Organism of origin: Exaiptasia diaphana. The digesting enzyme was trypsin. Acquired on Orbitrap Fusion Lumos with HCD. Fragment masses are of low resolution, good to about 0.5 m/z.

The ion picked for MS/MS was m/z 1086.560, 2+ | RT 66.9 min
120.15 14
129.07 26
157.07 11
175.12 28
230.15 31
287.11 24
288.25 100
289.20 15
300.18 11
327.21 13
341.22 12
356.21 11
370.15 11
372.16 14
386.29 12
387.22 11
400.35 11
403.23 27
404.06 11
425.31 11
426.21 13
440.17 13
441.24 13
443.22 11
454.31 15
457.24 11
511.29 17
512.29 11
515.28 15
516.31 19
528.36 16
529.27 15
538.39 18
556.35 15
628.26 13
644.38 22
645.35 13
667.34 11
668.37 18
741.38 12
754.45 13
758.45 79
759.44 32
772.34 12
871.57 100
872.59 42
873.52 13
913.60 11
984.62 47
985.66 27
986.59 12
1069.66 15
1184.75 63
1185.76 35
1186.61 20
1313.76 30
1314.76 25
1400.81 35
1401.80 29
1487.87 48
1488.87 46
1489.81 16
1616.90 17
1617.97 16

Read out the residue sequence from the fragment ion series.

With a charge of 2+, the precursor at m/z 1086.560 amounts to 2171.105 Da as a neutral molecule.

Series: y; read from: C-terminus; start: water plus a proton (19.018):
y1 175.12: +156.10 = R
y2 288.25: +113.13 = L/I
y3 403.23: +114.98 = D
y4 516.31: +113.08 = L/I
y5 644.38: +128.07 = K/Q
y6 758.45: +114.07 = N
y7 871.57: +113.12 = L/I
y8 984.62: +113.05 = L/I
y10 1184.75: +200.13 = maybe A + E, or L/I + S, or T + V; order not shown
y11 1313.76: +129.01 = E
y12 1400.81: +87.05 = S
y13 1487.87: +87.06 = S
y14 1616.90: +129.03 = E
From the last y ion to the whole peptide (MH+): 555.21 = a gap that this step does not resolve

b ladder as read from the N-terminus, with a proton (1.007) as the base:
b? 157.07: +156.06 = maybe R, or G + V; order not shown
b? 386.29: +229.22 = maybe D + N, or K/Q + T; order not shown
b? 443.22: +56.93 = G
b? 556.35: +113.13 = L/I
b? 772.34: +215.99 = maybe D + T, or E + S; order not shown

Putting the steps together: [156.06][229.22]GLESSE[200.13]LLN(K/Q)LDLR. This is not a full sequence. Leu and Ile weigh the same, so both are written L.

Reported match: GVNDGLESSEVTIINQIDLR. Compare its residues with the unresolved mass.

The gap of 156.06 is GV, calculated 156.090.
The gap of 229.22 is ND, calculated 229.070.
The gap of 200.13 is VT, calculated 200.116.
Whole peptide: calculated 2171.107 Da, measured 2171.105.

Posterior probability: 99%
Peak labels: 175.12 is y1 | 288.25 is y2 | 403.23 is y3 | 516.31 is y4 | 644.38 is y5 | 758.45 is y6 | 871.57 is y7 | 984.62 is y8 | 1184.75 is y10 | 1313.76 is y11 | 1400.81 is y12 | 1487.87 is y13 | 1616.90 is y14 | 157.07 is b2 | 386.29 is b4 | 443.22 is b5 | 556.35 is b6 | 772.34 is b8 | 741.38 is y6-NH3 | 425.31 is b5-H2O | 426.21 is b5-NH3 | 538.39 is b6-H2O | 667.34 is b7-H2O | 668.37 is b7-NH3 | 754.45 is b8-H2O | 129.07 is a2 | 528.36 is a6 | 759.44 is y6 isotope | 872.59 is y7 isotope | 985.66 is y8 isotope | 1185.76 is y10 isotope | 1314.76 is y11 isotope | 1401.80 is y12 isotope | 1488.87 is y13 isotope | 1617.97 is y14 isotope